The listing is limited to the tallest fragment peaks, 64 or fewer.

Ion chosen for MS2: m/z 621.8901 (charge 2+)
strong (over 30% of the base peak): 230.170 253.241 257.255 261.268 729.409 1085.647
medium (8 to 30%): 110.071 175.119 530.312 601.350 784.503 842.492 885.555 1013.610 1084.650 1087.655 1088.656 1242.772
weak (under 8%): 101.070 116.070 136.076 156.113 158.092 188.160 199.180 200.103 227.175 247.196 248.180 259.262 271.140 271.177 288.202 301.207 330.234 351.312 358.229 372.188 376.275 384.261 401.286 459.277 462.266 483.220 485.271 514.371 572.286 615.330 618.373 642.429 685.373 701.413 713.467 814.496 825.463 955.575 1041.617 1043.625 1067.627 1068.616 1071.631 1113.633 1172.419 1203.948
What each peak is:
101.070	immonium Q
158.092	y1-NH3
175.119	y1
230.170	whole tag
271.140	int(AAQ)
271.177	y2-NH3
288.202	y2
330.234	a1
358.229	b1
372.188	int(TAAQ)
384.261	y3-NH3
401.286	y3
459.277	b2
514.371	y4
530.312	b3
601.350	b4
642.429	y5
701.413	a5
713.467	y6
729.409	b5
784.503	y7
814.496	a6
825.463	b6-NH3
842.492	b6
885.555	y8
955.575	b7
1242.772	p
Peptide: (tmt)-QTAAQIILR (high, 99%)
Formula: C52[13C]4H100N15[15N]O15
Error: -0.2 ppm
Backbone bonds with an ion: 8 of 8
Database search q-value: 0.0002
Residues the ladder does not order: none

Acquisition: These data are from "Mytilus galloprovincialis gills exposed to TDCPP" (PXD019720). Source species: Mytilus galloprovincialis. Protein digestion was performed with trypsin. Instrument for these spectra: LTQ Orbitrap Elite.